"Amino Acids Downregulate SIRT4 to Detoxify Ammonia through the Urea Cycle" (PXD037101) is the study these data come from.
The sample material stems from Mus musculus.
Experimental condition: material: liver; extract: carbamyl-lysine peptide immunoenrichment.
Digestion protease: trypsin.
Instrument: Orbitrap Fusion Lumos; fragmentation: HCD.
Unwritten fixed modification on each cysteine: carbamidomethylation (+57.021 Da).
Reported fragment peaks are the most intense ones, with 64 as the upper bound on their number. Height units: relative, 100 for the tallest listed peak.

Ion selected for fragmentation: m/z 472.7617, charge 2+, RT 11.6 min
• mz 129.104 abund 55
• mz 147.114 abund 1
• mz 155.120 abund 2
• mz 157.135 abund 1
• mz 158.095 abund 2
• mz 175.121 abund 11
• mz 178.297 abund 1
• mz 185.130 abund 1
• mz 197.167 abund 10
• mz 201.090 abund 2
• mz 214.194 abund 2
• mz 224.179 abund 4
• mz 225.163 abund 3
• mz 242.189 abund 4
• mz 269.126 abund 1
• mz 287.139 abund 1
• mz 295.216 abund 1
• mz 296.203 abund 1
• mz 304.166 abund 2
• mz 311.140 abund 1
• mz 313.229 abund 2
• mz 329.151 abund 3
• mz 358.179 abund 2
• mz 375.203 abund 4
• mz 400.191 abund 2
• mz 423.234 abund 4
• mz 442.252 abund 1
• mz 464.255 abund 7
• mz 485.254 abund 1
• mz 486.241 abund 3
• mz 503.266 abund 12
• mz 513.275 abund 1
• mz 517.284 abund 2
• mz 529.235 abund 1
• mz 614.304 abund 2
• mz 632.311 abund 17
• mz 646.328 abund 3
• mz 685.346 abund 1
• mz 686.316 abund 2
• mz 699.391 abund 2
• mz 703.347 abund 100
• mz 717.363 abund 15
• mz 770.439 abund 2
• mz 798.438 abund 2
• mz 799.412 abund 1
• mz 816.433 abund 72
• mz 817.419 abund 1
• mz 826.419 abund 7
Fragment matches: {"157.135": "int. LA-CO", "158.095": "y1-NH3", "175.121": "y1", "185.130": "int. LA", "201.090": "int. AE", "214.194": "a2", "224.179": "b2-H2O", "225.163": "b2-NH3", "242.189": "b2", "287.139": "y2-NH3", "295.216": "b3-H2O", "296.203": "b3-NH3", "304.166": "y2", "311.140": "int. AEQ-H2O", "313.229": "b3", "329.151": "int. AEQ", "358.179": "y3-NH3", "375.203": "y3", "400.191": "int. AEQA", "464.255": "precursor-NH3^2+", "485.254": "y4-H2O", "486.241": "y4-NH3", "503.266": "y4", "614.304": "y5-H2O", "632.311": "y5", "686.316": "y6-NH3", "703.347": "y6", "799.412": "y7-NH3", "816.433": "y7"}
Suggested sequence: KLAEQAER - very strong
Modifications: none | Elemental formula: C39H69N13O14 | Mass error: +0.2 ppm | Intensity explained: 70% | Neutral mass: 943.509 Da | Specificity: one end was not made by the enzyme | Order taken from the database: none